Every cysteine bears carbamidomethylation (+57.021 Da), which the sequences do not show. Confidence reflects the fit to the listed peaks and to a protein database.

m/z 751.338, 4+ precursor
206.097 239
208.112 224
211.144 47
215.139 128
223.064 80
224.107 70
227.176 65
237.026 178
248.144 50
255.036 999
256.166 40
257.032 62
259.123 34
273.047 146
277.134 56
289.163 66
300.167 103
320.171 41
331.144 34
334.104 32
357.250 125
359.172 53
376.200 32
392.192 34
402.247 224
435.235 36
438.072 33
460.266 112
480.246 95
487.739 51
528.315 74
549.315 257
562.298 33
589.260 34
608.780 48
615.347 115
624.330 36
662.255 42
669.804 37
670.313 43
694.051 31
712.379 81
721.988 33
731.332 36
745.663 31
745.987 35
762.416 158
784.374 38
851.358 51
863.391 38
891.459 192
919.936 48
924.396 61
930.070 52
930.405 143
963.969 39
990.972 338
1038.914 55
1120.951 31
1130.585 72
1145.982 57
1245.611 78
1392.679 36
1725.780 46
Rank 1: ITPFNLQEEM(ox)EEGHFDADGNYFLNR
ID confidence: about even
Other candidates: -
Neutral mass: 3001.323 Da
Peak labels: b2 = 215.139, y2 = 289.163, y3 = 402.247, y4 = 549.315, y5 = 712.379, y23+++ = 930.070, y23+++ 13C = 930.405, b20++ = 1145.982

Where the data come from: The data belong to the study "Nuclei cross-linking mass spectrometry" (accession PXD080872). Source species: Homo sapiens. Recorded for this sample: run type: fraction series; strain: HEK293; material: isolated nuclei; treatment: cross-linked with Azide-A-DSBSO; dose: 4 mM; extract: DBCO-enriched cross-linked peptides. Proteins were proteolysed with trypsin. Instrument used: Orbitrap Exploris 480. Fragmentation used: HCD.